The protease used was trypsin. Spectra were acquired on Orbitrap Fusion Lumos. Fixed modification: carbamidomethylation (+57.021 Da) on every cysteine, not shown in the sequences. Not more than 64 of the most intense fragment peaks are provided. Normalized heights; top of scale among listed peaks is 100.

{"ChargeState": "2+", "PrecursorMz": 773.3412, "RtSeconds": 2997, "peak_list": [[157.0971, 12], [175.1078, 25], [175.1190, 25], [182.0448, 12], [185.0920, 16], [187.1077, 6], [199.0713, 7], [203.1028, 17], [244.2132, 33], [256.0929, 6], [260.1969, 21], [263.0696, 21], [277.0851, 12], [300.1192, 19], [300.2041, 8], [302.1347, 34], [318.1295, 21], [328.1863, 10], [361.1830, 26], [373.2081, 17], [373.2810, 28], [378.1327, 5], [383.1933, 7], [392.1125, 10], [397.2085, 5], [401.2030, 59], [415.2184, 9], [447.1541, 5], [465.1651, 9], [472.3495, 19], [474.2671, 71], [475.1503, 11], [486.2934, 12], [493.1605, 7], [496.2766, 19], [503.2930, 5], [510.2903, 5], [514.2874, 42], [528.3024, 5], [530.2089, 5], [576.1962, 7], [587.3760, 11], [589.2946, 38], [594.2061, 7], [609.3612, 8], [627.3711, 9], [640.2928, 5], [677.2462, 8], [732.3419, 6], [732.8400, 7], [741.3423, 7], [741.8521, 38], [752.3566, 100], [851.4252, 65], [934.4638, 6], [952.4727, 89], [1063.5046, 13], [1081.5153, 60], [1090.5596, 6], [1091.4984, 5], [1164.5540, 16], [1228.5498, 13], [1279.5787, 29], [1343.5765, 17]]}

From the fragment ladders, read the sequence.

Neutral precursor mass: 1544.668 Da, from m/z 773.3412 at charge 2+.

y series (read from the C-terminus; start 19.018, water plus a proton):
y1 175.1190: +156.1012 = R
y 361.1830: +186.0640 = perhaps W, or A + D, or E + G (order unknown)
y 474.2671: +113.0841 = L/I
y 589.2946: +115.0275 = D
y 752.3566: +163.0620 = Y
y 851.4252: +99.0686 = V
y 952.4727: +101.0475 = T
y 1081.5153: +129.0426 = E
y 1228.5498: +147.0345 = M(+15.99)
y 1343.5765: +115.0267 = D
Last y -> MH+ (whole peptide): 202.10 = tentatively T + T

b series, read from the N-terminus, starting from a proton (1.007):
b2 203.1028: +202.0955 = perhaps A + M, or T + T (order unknown)
b3 318.1295: +115.0267 = D
b4 465.1651: +147.0356 = M(+15.99)
b5 594.2061: +129.0410 = E

Reading, N- to C-terminus: [gap 202.0955]DM(ox)ETVYDL[gap 186.0640]R (unresolved stretches are given as masses). Each L may be isoleucine.

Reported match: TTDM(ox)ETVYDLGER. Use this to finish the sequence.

202.0955: TT, 202.095 by calculation
186.0640: GE, 186.064 by calculation
Calculated mass 1544.666 Da; observed 1544.668 Da.

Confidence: 99%
Ion assignments: 175.12 y1, 361.18 y3, 474.27 y4, 589.29 y5, 752.36 y6, 851.43 y7, 952.47 y8, 1081.52 y9, 1228.55 y10, 1343.58 y11, 203.10 b2, 318.13 b3, 465.17 b4, 594.21 b5, 934.46 y8-H2O, 1063.50 y9-H2O, 1164.55 y10-CH4SO, 1279.58 y11-CH4SO, 185.09 b2-H2O, 300.12 b3-H2O, 447.15 b4-H2O, 530.21 b5-CH4SO, 576.20 b5-H2O, 677.25 b6-H2O, 175.11 a2, 741.34 precursor-CH4SO++, 263.07 DM(ox) internal, 277.09 M(ox)E internal, 378.13 M(ox)ET internal, 392.11 DM(ox)E internal, 493.16 TDM(ox)E internal